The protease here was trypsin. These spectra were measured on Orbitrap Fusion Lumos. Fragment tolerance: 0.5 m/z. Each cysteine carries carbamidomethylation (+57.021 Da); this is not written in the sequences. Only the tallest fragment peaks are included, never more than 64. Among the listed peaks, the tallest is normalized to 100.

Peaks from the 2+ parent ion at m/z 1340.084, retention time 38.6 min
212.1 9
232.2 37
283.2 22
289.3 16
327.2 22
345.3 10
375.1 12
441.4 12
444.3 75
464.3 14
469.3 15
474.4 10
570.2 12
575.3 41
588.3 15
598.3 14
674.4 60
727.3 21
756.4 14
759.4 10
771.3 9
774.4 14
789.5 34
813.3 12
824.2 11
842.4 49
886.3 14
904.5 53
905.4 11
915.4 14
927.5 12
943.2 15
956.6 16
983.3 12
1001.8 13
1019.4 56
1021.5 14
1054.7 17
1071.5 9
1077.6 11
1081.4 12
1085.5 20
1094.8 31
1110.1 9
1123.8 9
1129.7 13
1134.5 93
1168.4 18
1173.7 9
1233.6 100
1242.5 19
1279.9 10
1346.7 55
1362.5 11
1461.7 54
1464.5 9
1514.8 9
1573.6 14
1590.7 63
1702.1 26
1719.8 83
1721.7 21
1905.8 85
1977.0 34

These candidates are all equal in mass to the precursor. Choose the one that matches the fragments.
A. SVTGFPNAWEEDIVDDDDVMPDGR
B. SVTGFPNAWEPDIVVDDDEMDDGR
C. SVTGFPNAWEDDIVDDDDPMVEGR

SVTGFPNAWEEDIVDDDDVMPDGR, listed as A.

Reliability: very strong, 99%
Fragment assignments: y2 232.2, b4-H2O 327.2, b4 345.3, y4 444.3, a5 464.3, b5-H2O 474.4, y5 575.3, y6 674.4, b8-H2O 756.4, y7-H2O 771.3, b8 774.4, y7 789.5, y8 904.5, y8 isotope 905.4, y9 1019.4, b10-H2O 1071.5, y19-H2O++ 1085.5, y19++ 1094.8, y10 1134.5, y20++ 1168.4, y11 1233.6, y12 1346.7, y13 1461.7, y14 1590.7, y15 1719.8, y16 1905.8, y17 1977.0